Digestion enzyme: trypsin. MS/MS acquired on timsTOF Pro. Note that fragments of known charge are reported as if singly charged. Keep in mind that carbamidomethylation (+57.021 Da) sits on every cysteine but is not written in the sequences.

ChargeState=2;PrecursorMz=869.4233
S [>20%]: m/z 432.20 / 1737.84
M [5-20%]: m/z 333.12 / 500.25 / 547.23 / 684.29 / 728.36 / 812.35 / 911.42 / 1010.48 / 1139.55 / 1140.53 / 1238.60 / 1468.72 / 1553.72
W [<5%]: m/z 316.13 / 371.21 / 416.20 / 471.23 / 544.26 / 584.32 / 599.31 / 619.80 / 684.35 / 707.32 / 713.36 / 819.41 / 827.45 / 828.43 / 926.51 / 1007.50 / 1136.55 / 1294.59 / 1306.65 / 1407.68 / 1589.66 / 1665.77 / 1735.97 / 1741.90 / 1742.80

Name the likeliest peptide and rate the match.
ALWEVEVVQHDPCR
Posterior probability: 99%

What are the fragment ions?
* 371.21 = b(3)
* 432.20 = y(3)
* 500.25 = b(4)
* 547.23 = y(4)
* 599.31 = b(5)
* 619.80 = y(10)^2+
* 684.29 = y(5)
* 728.36 = b(6)
* 812.35 = y(6)
* 911.42 = y(7)
* 926.51 = b(8)
* 1010.48 = y(8)
* 1139.55 = y(9)
* 1238.60 = y(10)
* 1306.65 = b(11)
* 1553.72 = y(12)
* 1737.84 = precursor

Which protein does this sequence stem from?
Inositol 1,4,5-trisphosphate-gated calcium channel ITPR1 (ITPR1, Q14643), residues 280 to 293.